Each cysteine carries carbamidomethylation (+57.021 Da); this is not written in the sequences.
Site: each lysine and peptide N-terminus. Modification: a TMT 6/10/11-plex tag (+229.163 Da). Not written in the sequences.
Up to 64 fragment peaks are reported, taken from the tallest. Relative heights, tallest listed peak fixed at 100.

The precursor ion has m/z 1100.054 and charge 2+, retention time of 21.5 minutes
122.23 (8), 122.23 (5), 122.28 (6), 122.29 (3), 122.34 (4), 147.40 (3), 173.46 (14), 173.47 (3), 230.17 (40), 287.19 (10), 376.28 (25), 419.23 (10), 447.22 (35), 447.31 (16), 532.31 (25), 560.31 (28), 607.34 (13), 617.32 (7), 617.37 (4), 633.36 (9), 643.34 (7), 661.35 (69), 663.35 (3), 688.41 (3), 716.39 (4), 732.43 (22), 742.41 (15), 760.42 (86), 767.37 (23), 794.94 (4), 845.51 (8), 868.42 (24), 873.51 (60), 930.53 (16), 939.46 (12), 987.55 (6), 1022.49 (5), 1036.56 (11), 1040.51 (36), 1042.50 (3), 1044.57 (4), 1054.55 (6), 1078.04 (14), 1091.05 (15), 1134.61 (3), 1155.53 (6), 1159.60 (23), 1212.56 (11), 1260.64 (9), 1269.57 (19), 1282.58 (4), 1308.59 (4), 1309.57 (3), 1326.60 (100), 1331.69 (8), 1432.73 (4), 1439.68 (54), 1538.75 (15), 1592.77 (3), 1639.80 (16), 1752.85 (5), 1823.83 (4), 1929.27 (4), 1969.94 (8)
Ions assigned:
y1 376.28
y2 447.31
y3 607.34
y4 767.37
y5 868.42
y6 939.46
y7 1040.51
y8 1155.53
y9 1212.56
y10 1269.57
y11 1326.60
y12 1439.68
y13 1538.75
y14 1639.80
b1 287.19
b2 447.22
b3 560.31
b4 661.35
b5 760.42
b6 873.51
b7 930.53
b8 987.55
b9 1044.57
b10 1159.60
b11 1260.64
b12 1331.69
b13 1432.73
b14 1592.77
b16 1823.83
y7-H2O 1022.49
y11-H2O 1308.59
y11-NH3 1309.57
b4-H2O 643.34
b5-H2O 742.41
a2 419.23
a3 532.31
a4 633.36
a5 732.43
a6 845.51
p-H2O^2+ 1091.05
tag ion 230.17
Peptide: GCITVIGGGDTATCCAK
Certainty: 0.99
Formula: C84[13C]8H157N23[15N]2O30S3
Calculated monoisotopic mass: 2198.0899 Da
Intensity explained: 87%
Bond coverage: 16 of 16
Protein's organism: Homo sapiens
Observed mass: 2198.093 Da
Stretches of unproven order: none

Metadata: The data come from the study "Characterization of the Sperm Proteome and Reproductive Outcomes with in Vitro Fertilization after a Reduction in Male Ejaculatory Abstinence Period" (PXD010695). Material from Homo sapiens was analysed. The sample: material: sperm from semen; clinical group: normal. Digestion enzyme: trypsin. MS/MS on Orbitrap Fusion, fragmentation by HCD.